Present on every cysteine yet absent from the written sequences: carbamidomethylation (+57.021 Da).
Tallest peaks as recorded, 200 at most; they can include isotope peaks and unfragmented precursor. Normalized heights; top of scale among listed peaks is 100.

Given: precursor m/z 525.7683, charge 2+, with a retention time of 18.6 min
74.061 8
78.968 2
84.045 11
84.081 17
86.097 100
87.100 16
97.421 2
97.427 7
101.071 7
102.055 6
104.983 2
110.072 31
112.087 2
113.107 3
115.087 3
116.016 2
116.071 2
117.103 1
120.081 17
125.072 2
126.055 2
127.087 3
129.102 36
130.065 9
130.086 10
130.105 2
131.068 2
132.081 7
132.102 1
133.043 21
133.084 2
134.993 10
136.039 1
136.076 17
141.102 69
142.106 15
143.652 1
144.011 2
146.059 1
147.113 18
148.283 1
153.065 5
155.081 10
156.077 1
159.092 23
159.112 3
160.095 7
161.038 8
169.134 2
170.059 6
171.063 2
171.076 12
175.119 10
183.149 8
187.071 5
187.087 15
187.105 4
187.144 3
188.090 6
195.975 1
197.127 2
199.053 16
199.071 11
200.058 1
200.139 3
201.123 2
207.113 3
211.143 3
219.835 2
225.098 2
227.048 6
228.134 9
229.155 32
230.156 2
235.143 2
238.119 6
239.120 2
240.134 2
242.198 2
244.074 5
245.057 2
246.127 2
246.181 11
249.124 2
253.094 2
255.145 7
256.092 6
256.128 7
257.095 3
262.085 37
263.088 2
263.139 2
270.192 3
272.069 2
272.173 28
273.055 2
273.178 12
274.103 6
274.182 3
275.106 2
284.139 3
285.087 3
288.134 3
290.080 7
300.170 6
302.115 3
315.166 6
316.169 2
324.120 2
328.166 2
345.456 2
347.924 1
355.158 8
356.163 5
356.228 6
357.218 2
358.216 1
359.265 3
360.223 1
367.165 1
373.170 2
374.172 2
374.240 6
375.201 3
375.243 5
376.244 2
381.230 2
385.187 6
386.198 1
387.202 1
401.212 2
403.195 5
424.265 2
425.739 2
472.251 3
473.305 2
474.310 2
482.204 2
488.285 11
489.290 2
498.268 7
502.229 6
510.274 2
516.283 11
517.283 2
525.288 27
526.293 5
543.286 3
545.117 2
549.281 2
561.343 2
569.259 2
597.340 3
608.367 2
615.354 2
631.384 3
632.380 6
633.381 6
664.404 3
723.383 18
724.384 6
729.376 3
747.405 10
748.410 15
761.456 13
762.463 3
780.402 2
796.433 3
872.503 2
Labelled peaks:
  147.113 y1 +K
  246.181 y2 +V
  359.265 y3 +L
  664.404 y6 +GTF
  761.456 y7 +P
  381.230 y7++
  290.080 b2 +CE
  129.102 y1-H2O
  130.086 y1-NH3
  229.155 y2-NH3
  272.069 b2-H2O
  133.043 a1
  262.085 a2
  238.119 internal PGT-H2O
  256.128 internal PGT
  403.195 internal PGTF
  516.283 internal PGTFL
  74.061 imm(T)
  84.045 imm(E-H2O)
  84.081 imm(K-NH3)
  86.097 imm(L/I)
  102.055 imm(E)
  120.081 imm(F)
  87.100 imm(L/I) isotope
  130.105 y1-H2O isotope
  230.156 y2-NH3 isotope
  239.120 internal PGT-H2O isotope
  263.088 a2 isotope
  517.283 internal PGTFL isotope
  762.463 y7 isotope
Sequence: CEPGTFLVK (confidence 0.60)
Precursor neutral mass: 1049.522 Da

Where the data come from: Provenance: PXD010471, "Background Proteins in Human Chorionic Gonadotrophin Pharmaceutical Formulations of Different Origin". Sample species: Homo sapiens. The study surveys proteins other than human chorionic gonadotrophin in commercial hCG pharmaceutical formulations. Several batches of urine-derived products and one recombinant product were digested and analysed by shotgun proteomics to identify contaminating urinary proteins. The proteins were cleaved with trypsin. MS/MS on Q Exactive, fragmentation by HCD.